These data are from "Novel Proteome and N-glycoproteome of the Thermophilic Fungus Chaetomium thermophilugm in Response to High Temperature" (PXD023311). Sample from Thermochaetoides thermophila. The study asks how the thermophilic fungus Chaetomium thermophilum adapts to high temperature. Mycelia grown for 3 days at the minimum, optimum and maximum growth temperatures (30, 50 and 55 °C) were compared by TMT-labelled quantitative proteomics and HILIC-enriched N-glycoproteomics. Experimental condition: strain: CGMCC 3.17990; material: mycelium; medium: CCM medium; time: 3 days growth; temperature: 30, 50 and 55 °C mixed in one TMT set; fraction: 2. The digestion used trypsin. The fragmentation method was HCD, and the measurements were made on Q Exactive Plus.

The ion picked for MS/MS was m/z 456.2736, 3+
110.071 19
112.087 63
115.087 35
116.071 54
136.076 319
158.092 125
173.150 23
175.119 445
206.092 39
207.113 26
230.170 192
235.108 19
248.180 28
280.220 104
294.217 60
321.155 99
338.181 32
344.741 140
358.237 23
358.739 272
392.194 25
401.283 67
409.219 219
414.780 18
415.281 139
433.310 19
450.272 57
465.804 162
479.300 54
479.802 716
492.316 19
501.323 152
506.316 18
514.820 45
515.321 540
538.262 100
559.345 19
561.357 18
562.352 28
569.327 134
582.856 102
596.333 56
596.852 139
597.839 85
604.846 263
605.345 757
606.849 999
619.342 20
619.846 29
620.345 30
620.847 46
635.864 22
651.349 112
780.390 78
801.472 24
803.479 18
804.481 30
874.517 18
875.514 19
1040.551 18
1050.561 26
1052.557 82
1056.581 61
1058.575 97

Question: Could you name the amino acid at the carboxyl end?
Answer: Arginine [R].

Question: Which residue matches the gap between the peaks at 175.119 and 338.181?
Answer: The step is 163.062; tyrosine (Y) has residue mass 163.063 and matches it.

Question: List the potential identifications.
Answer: [TMT6plex]-K[TMT6plex]EIEAYR, probability 0.99

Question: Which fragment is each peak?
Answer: 112.087 [imm R-17] | 136.076 [imm Y] | 158.092 [y1-17] | 175.119 [y1] | 207.113 [internal AY-28] | 230.170 [tag ion] | 235.108 [internal AY] | 294.217 [b1(2+)] | 321.155 [y2-17] | 338.181 [y2] | 358.739 [b2(2+)] | 392.194 [y3-17] | 409.219 [y3] | 415.281 [b3(2+)] | 450.272 [precursor-18(3+)] | 479.802 [b4(2+)] | 506.316 [b5-18(2+)] | 515.321 [b5(2+)] | 538.262 [y4] | 596.852 [b6(2+)] | 651.349 [y5] | 780.390 [y6]

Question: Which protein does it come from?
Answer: V-type proton ATPase subunit G (CTHT_0045530, G0S9E2, Chaetomium thermophilum), residues 43 to 49.

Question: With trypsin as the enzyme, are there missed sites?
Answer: Missed after K1; count 1.

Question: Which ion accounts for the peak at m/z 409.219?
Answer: m/z 409.219, ion y3, the last 3 residues (AYR), charge 1+.